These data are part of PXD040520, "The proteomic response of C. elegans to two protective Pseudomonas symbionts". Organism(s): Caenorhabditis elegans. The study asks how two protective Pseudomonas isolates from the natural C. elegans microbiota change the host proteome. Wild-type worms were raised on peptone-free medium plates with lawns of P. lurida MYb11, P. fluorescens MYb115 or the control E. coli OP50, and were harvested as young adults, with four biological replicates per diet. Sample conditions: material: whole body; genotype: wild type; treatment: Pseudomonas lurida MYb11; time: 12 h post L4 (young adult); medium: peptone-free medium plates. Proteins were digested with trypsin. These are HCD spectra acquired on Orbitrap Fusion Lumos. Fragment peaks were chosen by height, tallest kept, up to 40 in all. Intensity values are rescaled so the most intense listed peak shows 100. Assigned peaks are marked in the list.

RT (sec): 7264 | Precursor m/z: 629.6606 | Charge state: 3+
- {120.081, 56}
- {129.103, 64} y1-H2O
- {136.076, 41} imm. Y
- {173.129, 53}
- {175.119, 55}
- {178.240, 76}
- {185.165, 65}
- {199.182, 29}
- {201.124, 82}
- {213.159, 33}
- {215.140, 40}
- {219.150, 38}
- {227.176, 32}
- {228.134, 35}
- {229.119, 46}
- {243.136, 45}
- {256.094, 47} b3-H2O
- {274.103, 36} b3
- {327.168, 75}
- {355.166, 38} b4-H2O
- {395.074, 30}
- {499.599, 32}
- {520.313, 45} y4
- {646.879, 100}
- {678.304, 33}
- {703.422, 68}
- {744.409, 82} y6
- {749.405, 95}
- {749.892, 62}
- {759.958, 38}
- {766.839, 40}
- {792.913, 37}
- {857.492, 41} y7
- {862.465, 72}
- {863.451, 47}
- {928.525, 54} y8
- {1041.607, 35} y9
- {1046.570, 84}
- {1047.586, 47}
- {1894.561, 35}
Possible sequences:
#1 GDTVQMDVIALHSPLYK [0.90]
Theoretical neutral mass: 1885.9608 Da
Error: -0.4 ppm
Matched intensity: 23%
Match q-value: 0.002
Neutral mass: 1885.960 Da
Stretches of unproven order: G1-T3, V4-V8, H12-S13, P14-K17